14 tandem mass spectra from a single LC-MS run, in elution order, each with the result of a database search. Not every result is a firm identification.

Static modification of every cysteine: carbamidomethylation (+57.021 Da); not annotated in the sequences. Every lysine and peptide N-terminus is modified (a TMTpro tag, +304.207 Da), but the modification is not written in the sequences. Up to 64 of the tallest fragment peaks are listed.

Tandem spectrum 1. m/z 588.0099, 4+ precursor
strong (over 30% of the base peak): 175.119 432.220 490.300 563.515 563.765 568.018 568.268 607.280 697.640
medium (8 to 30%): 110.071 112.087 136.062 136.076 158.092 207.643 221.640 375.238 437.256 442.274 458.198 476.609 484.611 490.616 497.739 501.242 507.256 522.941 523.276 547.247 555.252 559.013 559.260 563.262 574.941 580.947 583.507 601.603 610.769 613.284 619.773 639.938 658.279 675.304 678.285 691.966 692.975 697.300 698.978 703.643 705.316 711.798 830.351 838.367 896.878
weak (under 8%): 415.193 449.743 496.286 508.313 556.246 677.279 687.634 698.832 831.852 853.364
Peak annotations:
110.071: H immonium
112.087: R-NH3 immonium
136.076: Y immonium
158.092: y1-NH3
175.119: y1
221.640: b1²⁺
415.193: y4-NH3
432.220: y4
442.274: b1
449.743: b6-H3PO4²⁺
497.739: y8²⁺
507.256: b7-H3PO4²⁺
547.247: y5
555.252: y9²⁺
556.246: b7²⁺
563.515: p-H3PO4⁴⁺
563.765: p-H3PO4⁴⁺ iso1
583.507: p-H2O⁴⁺
601.603: b12³⁺
610.769: y10-H2O²⁺
619.773: y10²⁺
639.938: b13³⁺
658.279: y6-NH3
675.304: y6
678.285: b9²⁺
711.798: y12-H3PO4²⁺
838.367: y7
Ranking:
  HSGSRS[+79.9663]DEDRYQN[+0.9840]GAER [55%]
Precursor neutral mass: 2348.010 Da

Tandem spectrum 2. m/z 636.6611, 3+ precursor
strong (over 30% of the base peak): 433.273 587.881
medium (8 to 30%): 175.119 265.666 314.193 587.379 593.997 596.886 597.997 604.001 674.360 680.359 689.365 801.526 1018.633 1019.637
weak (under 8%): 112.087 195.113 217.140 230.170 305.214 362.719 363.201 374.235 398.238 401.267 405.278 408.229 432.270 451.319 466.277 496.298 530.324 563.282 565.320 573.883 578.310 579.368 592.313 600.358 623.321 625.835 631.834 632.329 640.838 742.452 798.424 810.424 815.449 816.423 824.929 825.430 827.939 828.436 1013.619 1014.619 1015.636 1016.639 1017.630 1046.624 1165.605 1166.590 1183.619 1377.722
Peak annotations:
112.087: R-NH3 immonium
175.119: y1
305.214: tag ion
314.193: y2-NH3
363.201: internal PPPA
405.278: a1
408.229: y7-H3PO4²⁺
433.273: b1
530.324: b2
563.282: internal PPPAAE
592.313: y11-H3PO4²⁺
600.358: y5-H3PO4
604.001: p-H3PO4³⁺
640.838: y12-H3PO4²⁺
689.365: y13-H3PO4²⁺
815.449: y7-H3PO4
1183.619: y11-H3PO4
1377.722: y13-H3PO4
Ranking:
  QPPPAAESQSS[+79.9663]LRR [45%]
  QPPPAAESQS[+79.9663]SLRR [35%]
  QPPPAAES[+79.9663]QSSLRR [5%]
Positional isomers that this scan does not fully resolve.
Species: Homo sapiens; Precursor neutral mass: 1906.961 Da

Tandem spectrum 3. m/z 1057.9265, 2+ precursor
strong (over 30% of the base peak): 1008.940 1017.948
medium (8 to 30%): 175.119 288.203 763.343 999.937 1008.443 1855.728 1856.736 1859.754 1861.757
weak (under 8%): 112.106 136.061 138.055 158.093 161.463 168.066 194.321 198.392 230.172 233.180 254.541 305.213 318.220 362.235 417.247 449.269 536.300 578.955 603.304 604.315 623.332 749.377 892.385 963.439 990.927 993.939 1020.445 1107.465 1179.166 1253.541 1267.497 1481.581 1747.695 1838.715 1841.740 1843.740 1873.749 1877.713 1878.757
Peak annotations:
158.093: y1-NH3
175.119: y1
288.203: y2
305.213: tag ion
362.235: b1
417.247: y3
449.269: b2
536.300: b3
603.304: y5
623.332: b4
749.377: b6-H3PO4
763.343: y6
892.385: y7
1008.443: p-H3PO4²⁺
1008.940: p-H3PO4²⁺ iso1
1020.445: y8
1107.465: y9
1253.541: b10-H3PO4
1267.497: y10
1841.740: b15-H3PO4
Ranking:
  GSSSGS[+79.9663]CSQECGEELR picked at isotope +1 [90%]
  GSSS[+79.9663]GSCSQECGEELR picked at isotope +1 [5%]
Positional isomers that this scan does not fully resolve.
Backbone bonds with an ion: 13 of 15; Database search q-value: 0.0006; Species: Homo sapiens; Precursor neutral mass: 2113.838 Da (M+1 peak)

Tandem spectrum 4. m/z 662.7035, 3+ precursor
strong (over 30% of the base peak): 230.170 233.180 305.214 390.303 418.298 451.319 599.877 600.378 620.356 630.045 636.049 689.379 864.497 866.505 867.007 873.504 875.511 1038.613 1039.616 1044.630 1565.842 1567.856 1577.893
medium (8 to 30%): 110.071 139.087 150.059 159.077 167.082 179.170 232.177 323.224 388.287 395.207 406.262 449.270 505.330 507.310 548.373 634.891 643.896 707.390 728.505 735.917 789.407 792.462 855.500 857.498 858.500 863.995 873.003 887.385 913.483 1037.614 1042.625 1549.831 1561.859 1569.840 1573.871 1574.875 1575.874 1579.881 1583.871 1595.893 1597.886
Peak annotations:
305.214: tag ion
390.303: a1
418.298: b1
451.319: y1
505.330: b2
599.877: y5²⁺
600.378: y5²⁺ iso1
620.356: b3
689.379: b4-H3PO4
Ranking:
  LSDS[+79.9663]PSMKK picked at isotope +1 [60%]
  LSDSPS[+79.9663]MKK picked at isotope +1 [10%]
Positional isomers that this scan does not fully resolve.
Precursor neutral mass: 1985.089 Da (M+1 peak)

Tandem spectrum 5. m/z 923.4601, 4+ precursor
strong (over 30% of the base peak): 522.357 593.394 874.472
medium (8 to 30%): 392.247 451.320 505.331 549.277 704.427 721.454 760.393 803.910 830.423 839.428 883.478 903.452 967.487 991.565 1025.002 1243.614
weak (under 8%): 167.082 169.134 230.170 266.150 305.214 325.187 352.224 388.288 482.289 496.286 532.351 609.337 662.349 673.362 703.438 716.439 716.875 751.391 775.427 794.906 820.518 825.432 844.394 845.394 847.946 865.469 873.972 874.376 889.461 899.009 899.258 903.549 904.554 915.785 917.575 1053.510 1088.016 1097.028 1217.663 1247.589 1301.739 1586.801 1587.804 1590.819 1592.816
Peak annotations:
305.214: tag ion
325.187: internal PVQ
451.320: y1
496.286: b6²⁺
505.331: y2-NH3
522.357: y2
532.351: b2
593.394: y3
609.337: b8²⁺
673.362: b9²⁺
703.438: y4-H2O
704.427: y4-NH3
716.439: b4
716.875: b10²⁺
721.454: y4
751.391: b11-H2O²⁺
760.393: b11²⁺
794.906: b12-H2O²⁺
803.910: b12²⁺
820.518: y5
830.423: b13-H2O²⁺
839.428: b13²⁺
903.452: b14²⁺
917.575: y6
967.487: b15²⁺
991.565: b6
1025.002: b16²⁺
1053.510: b17²⁺
1088.016: b18-H3PO4²⁺
1217.663: b8
1301.739: y10-H2O
Ranking:
  ARPSQFPEQSSSAQQN[+0.9840]GS[+79.9663]VSDISPVQAAK [90%]
Error: -1.9 ppm; Backbone bonds with an ion: 19 of 28; Species: Homo sapiens; Precursor neutral mass: 3689.811 Da

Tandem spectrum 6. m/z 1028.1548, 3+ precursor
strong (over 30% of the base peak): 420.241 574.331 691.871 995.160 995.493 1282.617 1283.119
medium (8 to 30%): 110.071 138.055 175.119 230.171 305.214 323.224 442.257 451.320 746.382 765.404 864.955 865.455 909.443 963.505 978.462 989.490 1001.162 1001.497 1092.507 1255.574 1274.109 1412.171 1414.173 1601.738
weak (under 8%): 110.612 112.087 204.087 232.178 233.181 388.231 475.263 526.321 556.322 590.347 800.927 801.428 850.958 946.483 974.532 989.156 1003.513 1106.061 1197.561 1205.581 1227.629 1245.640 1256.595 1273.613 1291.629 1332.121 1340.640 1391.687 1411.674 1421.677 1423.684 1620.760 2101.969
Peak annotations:
110.071: H immonium
112.087: R-NH3 immonium
175.119: y1
305.214: tag ion
388.231: y4
420.241: b1
442.257: b5²⁺
475.263: y5
556.322: y6-H2O
574.331: y6
590.347: b3
746.382: y8
909.443: y9
978.462: y10-H2O
995.160: p-H3PO4³⁺
995.493: p-H3PO4³⁺ iso1
1092.507: y11-H2O
1197.561: y22-H3PO4²⁺
1205.581: b19-H3PO4²⁺
1255.574: y12-H2O
1282.617: y24-H3PO4²⁺
1283.119: y24-H3PO4²⁺ iso1
1601.738: y15-H2O
Ranking:
  N[+0.9840]GLHRPVS[+79.9663]TDFAQYNSYGDVSGGVR picked at isotope +1 [90%]
Backbone bonds with an ion: 9 of 24; Species: Homo sapiens; Precursor neutral mass: 3081.443 Da (M+1 peak)

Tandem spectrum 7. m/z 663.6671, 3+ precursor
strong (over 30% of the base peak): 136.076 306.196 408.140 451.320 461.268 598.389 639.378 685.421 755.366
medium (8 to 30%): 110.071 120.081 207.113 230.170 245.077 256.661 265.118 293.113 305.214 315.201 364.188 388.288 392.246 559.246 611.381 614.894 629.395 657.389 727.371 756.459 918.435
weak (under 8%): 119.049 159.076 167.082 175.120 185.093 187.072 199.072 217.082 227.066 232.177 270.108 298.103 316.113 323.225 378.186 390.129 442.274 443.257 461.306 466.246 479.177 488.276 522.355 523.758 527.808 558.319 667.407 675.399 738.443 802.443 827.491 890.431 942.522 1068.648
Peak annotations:
120.081: F immonium
136.076: Y immonium
159.076: internal AS
187.072: internal DA
217.082: internal ED-CO
227.066: internal ED-H2O
245.077: internal ED
265.118: internal YE-CO
293.113: internal YE
298.103: internal EDA-H2O
305.214: tag ion
316.113: internal EDA
390.129: internal YED-H2O
392.246: b1
408.140: internal YED
451.320: y1
461.268: b2-H3PO4
479.177: internal YEDA
558.319: b3-H3PO4
559.246: b2
598.389: y2
657.389: b4-H3PO4
667.407: y3-H2O
685.421: y3
727.371: a4
738.443: y4-H2O
755.366: b4
756.459: y4
827.491: y5
890.431: a5
918.435: b5
942.522: y6
Ranking:
  SS[+79.9663]PVYEDAASFK [99%]
Error: +0.3 ppm; Backbone bonds with an ion: 10 of 11; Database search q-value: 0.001; Species: Homo sapiens; Precursor neutral mass: 1987.979 Da; Peptide ends: one end was not made by the enzyme

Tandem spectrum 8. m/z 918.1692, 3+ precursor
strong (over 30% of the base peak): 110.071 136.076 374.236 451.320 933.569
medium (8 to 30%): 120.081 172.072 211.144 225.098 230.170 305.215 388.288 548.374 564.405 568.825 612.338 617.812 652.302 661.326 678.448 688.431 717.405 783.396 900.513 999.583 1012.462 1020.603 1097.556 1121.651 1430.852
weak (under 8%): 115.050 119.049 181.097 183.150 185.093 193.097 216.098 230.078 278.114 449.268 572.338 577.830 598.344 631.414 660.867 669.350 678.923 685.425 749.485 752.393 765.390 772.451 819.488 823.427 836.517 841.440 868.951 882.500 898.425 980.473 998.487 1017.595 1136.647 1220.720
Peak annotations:
110.071: H immonium
183.150: internal PL-CO
185.093: internal SP
211.144: internal PL
216.098: internal SQ
225.098: internal HS
305.215: tag ion
451.320: y1
564.405: y2
568.825: b8-H3PO4²⁺
572.338: b3-H3PO4
612.338: b9-H3PO4²⁺
617.812: b8²⁺
652.302: b3-H2O
660.867: b10-H3PO4²⁺
661.326: b9²⁺
678.448: y3
685.425: b4-H3PO4
717.405: b11-H3PO4²⁺
749.485: y4
765.390: b4-H2O
772.451: b5-H3PO4
783.396: b4
819.488: y5-NH3
836.517: y5
900.513: b6-H3PO4
933.569: y6
980.473: b6-H2O
998.487: b6
999.583: b7-H3PO4
1020.603: y7
1097.556: b7
1121.651: y8
1136.647: b8-H3PO4
1220.720: y9
1430.852: y11
Ranking:
  S[+79.9663]PTLSQVHSPLVTSPSANLK picked at isotope +1 [99%]
Backbone bonds with an ion: 14 of 19; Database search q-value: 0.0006; Species: Homo sapiens; Precursor neutral mass: 2751.486 Da (M+1 peak)

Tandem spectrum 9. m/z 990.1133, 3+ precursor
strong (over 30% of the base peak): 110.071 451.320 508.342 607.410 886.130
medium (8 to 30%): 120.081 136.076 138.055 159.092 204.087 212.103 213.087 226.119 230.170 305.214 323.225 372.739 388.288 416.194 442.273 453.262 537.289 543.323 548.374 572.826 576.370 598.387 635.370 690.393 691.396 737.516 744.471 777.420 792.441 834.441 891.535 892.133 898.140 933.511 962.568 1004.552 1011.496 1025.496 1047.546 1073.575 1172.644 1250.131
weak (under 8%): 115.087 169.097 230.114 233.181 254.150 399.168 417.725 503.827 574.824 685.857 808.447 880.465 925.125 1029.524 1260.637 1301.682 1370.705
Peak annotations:
110.071: H immonium
120.081: F immonium
305.214: tag ion
372.739: y4²⁺
417.725: b5²⁺
442.273: b1
451.320: y1
508.342: y2
537.289: b8-H3PO4²⁺
543.323: b2
574.824: y8²⁺
607.410: y3
690.393: b3
744.471: y4
777.420: b4
834.441: b5
891.535: y5
933.511: b6
962.568: y6
1004.552: b7
1073.575: b8-H3PO4
1172.644: b9-H3PO4
1301.682: b10-H3PO4
Ranking:
  HTFSGVAS[+79.9663]VES[+79.9663]S[+79.9663]SGEAFHVGK [35%]
  HTFSGVAS[+79.9663]VESS[+79.9663]S[+79.9663]GEAFHVGK [30%]
  HTFSGVAS[+79.9663]VES[+79.9663]SS[+79.9663]GEAFHVGK [30%]
Positional isomers that this scan does not fully resolve.
Species: Bos taurus; Precursor neutral mass: 2967.318 Da

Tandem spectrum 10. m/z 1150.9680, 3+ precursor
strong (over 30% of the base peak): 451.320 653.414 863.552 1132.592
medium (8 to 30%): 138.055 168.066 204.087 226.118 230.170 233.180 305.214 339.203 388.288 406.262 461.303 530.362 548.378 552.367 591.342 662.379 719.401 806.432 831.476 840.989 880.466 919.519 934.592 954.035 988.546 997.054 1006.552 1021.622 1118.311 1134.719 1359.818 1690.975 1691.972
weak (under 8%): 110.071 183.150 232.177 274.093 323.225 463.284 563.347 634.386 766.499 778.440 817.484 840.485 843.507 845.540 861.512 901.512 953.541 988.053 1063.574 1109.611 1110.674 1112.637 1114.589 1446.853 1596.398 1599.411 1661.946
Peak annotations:
226.118: internal PQ
305.214: tag ion
339.203: internal PQL
406.262: b1
451.320: y1
463.284: b2
530.362: internal PK
552.367: y2
563.347: a3
591.342: b3
634.386: a4
653.414: y3
662.379: b4
719.401: b5
766.499: y4
778.440: a6
806.432: b6
831.476: b12-H3PO4²⁺
845.540: y5-H2O
861.512: internal PKPFS
863.552: y5
880.466: b12²⁺
901.512: b7-H2O
919.519: b7
934.592: y6
953.541: b14-H3PO4²⁺
954.035: b14-H3PO4²⁺ iso1
988.546: b8-H2O
997.054: b15-H3PO4²⁺
1006.552: b8
1021.622: y7
1063.574: b9
1109.611: b17-H3PO4²⁺
1110.674: y15²⁺
1132.592: b10-H3PO4
1359.818: y10
1446.853: y11
1661.946: b12-H3PO4
1690.975: y13
1691.972: y13 iso1
Ranking:
  TGQAGSLSGS[+79.9663]PKPFSPQLSAPITTK picked at isotope +1 [99%]
Backbone bonds with an ion: 20 of 24; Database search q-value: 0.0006; Species: Homo sapiens; Precursor neutral mass: 3449.882 Da (M+1 peak)

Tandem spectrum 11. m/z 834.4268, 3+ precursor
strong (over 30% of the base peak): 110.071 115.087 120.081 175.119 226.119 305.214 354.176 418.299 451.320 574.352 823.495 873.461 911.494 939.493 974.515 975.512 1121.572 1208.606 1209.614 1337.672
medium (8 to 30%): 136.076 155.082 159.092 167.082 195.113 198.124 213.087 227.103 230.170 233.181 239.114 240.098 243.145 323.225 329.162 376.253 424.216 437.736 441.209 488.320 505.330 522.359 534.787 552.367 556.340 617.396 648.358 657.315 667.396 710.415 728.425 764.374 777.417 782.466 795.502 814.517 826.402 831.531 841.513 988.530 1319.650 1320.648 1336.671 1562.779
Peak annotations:
120.081: F immonium
175.119: y1
305.214: tag ion
354.176: internal PQQ
418.299: b1
441.209: internal PQQS
488.320: y4
505.330: b2
574.352: b3-H3PO4
648.358: y5
728.425: b5-H3PO4
826.402: b5
841.513: b6-H3PO4
873.461: y7
911.494: a6
939.493: b6
974.515: y8
975.512: y8 iso1
1121.572: y9
1208.606: y10
1209.614: y10 iso1
1319.650: y11-NH3
1320.648: y11-NH3 iso1
1336.671: y11
1337.672: y11 iso1
Ranking:
  LSS[+79.9663]PGLPQQSFTPQCSLIR picked at isotope +1 [95%]
Backbone bonds with an ion: 12 of 18; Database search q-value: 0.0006; Species: Homo sapiens; Precursor neutral mass: 2500.259 Da (M+1 peak)

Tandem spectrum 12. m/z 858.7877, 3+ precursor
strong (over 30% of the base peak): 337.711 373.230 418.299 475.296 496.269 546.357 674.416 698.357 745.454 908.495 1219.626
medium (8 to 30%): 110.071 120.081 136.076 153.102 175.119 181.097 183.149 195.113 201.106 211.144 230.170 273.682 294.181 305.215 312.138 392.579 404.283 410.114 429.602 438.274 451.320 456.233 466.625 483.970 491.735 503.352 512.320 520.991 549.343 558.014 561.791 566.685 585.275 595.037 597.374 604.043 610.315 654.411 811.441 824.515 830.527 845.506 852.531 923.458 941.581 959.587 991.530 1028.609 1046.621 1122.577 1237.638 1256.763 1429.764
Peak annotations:
110.071: H immonium
175.119: y1
183.149: internal PL-CO
211.144: internal PL
305.215: tag ion
410.114: internal PMT[+79.9663]
418.299: b1
456.233: y4
496.269: y9-H3PO4²⁺
546.357: b2
561.791: y10-H3PO4²⁺
585.275: y5
610.315: y11-H3PO4²⁺
674.416: b3
698.357: y6
745.454: b4
811.441: y7
908.495: y8
941.581: b6-H2O
959.587: b6
991.530: y9-H3PO4
1028.609: b7-H2O
1046.621: b7
1122.577: y10-H3PO4
1219.626: y11-H3PO4
1256.763: b9
1429.764: y13-H3PO4
Ranking:
  IQQALTSPLPMT[+79.9663]PILEGSHR picked at isotope +1 [99%]
Backbone bonds with an ion: 13 of 19; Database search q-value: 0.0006; Species: Homo sapiens; Precursor neutral mass: 2573.341 Da (M+1 peak)

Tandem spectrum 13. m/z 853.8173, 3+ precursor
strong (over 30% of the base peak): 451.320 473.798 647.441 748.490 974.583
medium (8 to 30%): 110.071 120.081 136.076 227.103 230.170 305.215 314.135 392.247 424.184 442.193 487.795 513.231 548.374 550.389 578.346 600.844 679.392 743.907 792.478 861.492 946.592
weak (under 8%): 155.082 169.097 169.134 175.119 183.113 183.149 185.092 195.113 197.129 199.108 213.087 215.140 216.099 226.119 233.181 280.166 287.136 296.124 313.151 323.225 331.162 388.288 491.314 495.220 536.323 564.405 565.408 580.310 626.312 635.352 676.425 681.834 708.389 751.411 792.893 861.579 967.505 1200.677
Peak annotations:
169.134: internal PV-CO
197.129: internal PV
199.108: internal TP
215.140: internal TL
216.099: internal SQ
227.103: internal PE
287.136: internal SQA
296.124: internal PES-H2O
305.215: tag ion
314.135: internal PES
392.247: b1
442.193: internal PESQ
451.320: y1
491.314: b2
495.220: internal TLS[+79.9663]L
513.231: internal PESQA
550.389: y2
578.346: b3
626.312: internal PESQAL
647.441: y3
679.392: b4
748.490: y4
792.478: b5
861.492: b6-H3PO4
861.579: y5
974.583: b7-H3PO4
1200.677: b9-H3PO4
Ranking:
  SVSTLS[+79.9663]LPESQALLTPVK picked at isotope +1 [99%]
Backbone bonds with an ion: 10 of 17; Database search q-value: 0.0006; Species: Homo sapiens; Precursor neutral mass: 2558.430 Da (M+1 peak)

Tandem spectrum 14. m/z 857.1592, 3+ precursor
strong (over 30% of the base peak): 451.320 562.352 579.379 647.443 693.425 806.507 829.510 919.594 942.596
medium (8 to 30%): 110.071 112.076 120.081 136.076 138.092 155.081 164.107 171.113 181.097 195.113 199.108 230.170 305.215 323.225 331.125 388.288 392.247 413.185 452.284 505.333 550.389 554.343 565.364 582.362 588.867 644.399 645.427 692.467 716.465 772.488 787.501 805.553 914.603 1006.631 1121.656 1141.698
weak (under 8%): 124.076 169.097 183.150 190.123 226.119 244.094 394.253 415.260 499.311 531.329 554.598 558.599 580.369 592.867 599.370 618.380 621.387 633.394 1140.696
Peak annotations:
305.215: tag ion
392.247: b1
394.253: y5-H3PO4²⁺
451.320: y1
505.333: b2
550.389: y2
562.352: b3
647.443: y3
716.465: y4-H3PO4
772.488: b5
787.501: y5-H3PO4
829.510: b6
914.603: a7
942.596: b7
1140.696: b9
1141.698: b9 iso1
Ranking:
  SLGPLGIPTPTMTLAS[+79.9663]PVK picked at isotope +1 [90%]
Backbone bonds with an ion: 10 of 18; Species: Homo sapiens; Precursor neutral mass: 2568.456 Da (M+1 peak)

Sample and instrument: Taxon: Homo sapiens. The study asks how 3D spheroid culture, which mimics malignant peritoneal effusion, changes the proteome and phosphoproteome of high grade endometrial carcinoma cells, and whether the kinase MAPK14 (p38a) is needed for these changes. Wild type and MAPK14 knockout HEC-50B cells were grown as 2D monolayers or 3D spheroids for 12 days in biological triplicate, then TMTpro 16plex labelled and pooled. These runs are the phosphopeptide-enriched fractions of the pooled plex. Conditions of this sample: strain: HEC-50B; material: cells; time: 12 days culture; extract: phosphopeptides (Fe-NTA enrichment); mixed conditions: wild type and MAPK14 knockout, 2D monolayer and 3D spheroid; fraction: 2. The protease here was trypsin. Spectra were recorded on Orbitrap Exploris 480 using HCD fragmentation.